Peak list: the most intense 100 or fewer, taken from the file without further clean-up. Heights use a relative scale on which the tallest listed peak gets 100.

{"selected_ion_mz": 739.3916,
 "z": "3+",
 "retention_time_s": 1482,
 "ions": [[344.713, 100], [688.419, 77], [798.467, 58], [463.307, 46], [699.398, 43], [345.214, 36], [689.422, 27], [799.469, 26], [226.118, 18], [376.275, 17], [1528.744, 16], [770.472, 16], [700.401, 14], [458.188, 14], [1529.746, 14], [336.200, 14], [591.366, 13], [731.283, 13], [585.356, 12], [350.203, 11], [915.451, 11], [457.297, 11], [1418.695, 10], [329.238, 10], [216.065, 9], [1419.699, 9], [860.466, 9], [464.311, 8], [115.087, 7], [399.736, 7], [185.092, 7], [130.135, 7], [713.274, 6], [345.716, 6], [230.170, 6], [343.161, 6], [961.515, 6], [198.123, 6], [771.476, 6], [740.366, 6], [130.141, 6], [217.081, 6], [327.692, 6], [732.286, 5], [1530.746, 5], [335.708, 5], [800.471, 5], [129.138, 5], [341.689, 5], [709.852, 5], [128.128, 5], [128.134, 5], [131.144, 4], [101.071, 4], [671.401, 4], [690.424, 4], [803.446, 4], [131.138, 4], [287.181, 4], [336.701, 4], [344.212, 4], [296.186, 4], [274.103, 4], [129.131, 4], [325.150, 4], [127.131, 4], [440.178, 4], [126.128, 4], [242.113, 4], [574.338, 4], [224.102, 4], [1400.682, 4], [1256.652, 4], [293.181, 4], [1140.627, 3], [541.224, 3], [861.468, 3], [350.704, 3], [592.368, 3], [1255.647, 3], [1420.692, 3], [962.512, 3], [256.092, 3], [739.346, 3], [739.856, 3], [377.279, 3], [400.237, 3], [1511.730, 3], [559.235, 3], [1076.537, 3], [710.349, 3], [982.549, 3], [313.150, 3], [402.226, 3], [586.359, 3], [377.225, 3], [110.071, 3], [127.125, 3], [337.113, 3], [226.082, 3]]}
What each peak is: imm Q (101.07), reporter ion (126.13), reporter ion (127.13), reporter ion (127.13), reporter ion (128.13), reporter ion (128.13), reporter ion (129.13), reporter ion (129.14), reporter ion (130.14), reporter ion (130.14), reporter ion (131.14), reporter ion (131.14), internal PS (185.09), internal PQ-CO (198.12), internal TD (217.08), internal PSG-H2O (224.10), internal PQ (226.12), intact tag (230.17), internal PSG (242.11), internal GTD-H2O (256.09), internal GTD (274.10), y3-H2O++ (287.18), y3++ (296.19), internal PQS (313.15), b1 (329.24), y4-H2O++ (335.71), y4-NH3++ (336.20), y4-NH3++ isotope (336.70), internal PSGT (343.16), y4++ (344.71), y4++ isotope (345.21), y4++ 2nd isotope (345.72), y1 (376.28), y1 isotope (377.28), y5++ (402.23), b2 (457.30), internal PSGTD (458.19), y2 (463.31), y2 isotope (464.31), internal PSGTDT (559.24), y3-NH3 (574.34), b3 (585.36), b3 isotope (586.36), y3 (591.37), y3 isotope (592.37), a4 (671.40), y4 (688.42), y4 isotope (689.42), y4 2nd isotope (690.42), b4 (699.40), b4 isotope (700.40), y12++ (709.85), y12++ isotope (710.35), a5 (770.47), a5 isotope (771.48), b5 (798.47), b5 isotope (799.47), b5 2nd isotope (800.47), y5 (803.45), y6 (860.47), y6 isotope (861.47), y7 (961.52), y7 isotope (962.51), b7 (982.55), y8 (1076.54), b9 (1140.63), b10 (1255.65), b10 isotope (1256.65), y12-H2O (1400.68), y12 (1418.70), y12 isotope (1419.70), y12 2nd isotope (1420.69), b13-NH3 (1511.73), b13 (1528.74), b13 isotope (1529.75), b13 2nd isotope (1530.75)
Top candidate: (tmt)-VQQNVPSGTDTGDPQSK(tmt)
ID confidence: very strong
Molecular formula: C87[13C]8H156N24[15N]2O34
Theoretical neutral mass: 2215.1486 Da
Cleavages seen: 14 of 16
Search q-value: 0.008
Protein match: Apolipoprotein L1 (APOL1, O14791)
Residues: 34-50
Measured neutral mass: 2215.153 Da
Stretches of unproven order: P6-S7, G8-T9

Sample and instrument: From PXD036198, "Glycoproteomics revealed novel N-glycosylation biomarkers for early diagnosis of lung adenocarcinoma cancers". Sampled organism(s): Homo sapiens. The study asked whether plasma protein N-glycosylation sites can serve as biomarkers for early diagnosis of lung adenocarcinoma. Plasma from stage I lung adenocarcinoma patients and healthy controls was TMT-labelled, enriched for N-glycopeptides and analysed by LC-MS/MS. Only a few fraction runs of one multiplexed set are deposited here. Peptides were generated by digestion with trypsin. Recorded with HCD fragmentation (instrument: Q Exactive HF).